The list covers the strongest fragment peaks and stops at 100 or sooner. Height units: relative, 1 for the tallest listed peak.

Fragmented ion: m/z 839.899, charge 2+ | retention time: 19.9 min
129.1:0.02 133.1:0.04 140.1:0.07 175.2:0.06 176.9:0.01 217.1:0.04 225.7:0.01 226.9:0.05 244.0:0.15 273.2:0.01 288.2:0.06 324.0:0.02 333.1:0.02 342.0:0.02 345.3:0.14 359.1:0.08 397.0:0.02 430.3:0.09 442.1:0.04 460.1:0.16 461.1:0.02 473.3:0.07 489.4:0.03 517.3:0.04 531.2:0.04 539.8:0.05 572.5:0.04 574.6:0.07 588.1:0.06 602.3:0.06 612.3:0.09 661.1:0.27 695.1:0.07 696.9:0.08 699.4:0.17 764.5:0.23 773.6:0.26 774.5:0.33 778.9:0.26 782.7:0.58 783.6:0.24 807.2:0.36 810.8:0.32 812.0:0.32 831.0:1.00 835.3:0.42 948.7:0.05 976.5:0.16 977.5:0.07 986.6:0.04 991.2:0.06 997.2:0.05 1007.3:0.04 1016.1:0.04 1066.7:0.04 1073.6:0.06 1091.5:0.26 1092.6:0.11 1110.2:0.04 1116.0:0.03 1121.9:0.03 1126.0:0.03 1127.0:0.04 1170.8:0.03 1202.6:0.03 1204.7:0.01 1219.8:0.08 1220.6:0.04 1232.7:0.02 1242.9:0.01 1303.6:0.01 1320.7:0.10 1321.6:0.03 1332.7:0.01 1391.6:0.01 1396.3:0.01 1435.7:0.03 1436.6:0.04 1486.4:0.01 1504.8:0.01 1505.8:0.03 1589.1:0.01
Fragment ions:
831.0	parent-H2O++
782.7	y14++
774.5	y7
661.1	y12++
1091.5	y10
773.6	y14-H2O++
460.1	b4
976.5	y9 or b9
244.0	b2
345.3	y3
1092.6	y10 isotope
1320.7	y12
359.1	b3
1219.8	y11
473.3	y4
288.2	y2
602.3	y5
175.2	y1
588.1	b5
1073.6	y10-H2O
226.9	b2-NH3
1220.6	y11 isotope
442.1	b4-H2O
1435.7	y13
1202.6	y11-NH3
1321.6	y12 isotope
461.1	b4 isotope
342.0	b3-NH3
1391.6	b13
1504.8	b14
Rank 1: DQDTQDTTATEKGLR [99%]
Modifications: none | Bonds covered: 11 of 14 | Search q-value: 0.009 | Measured neutral mass: 1677.783 Da

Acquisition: This one is from Mus musculus. Recorded for this sample: strain: Swiss; material: brain synaptic membrane fraction; time: postnatal day 15. Digestion enzyme: trypsin. The spectra come from Orbitrap Fusion, and fragmentation was by HCD. Expect fragment mass errors of up to 0.5 m/z.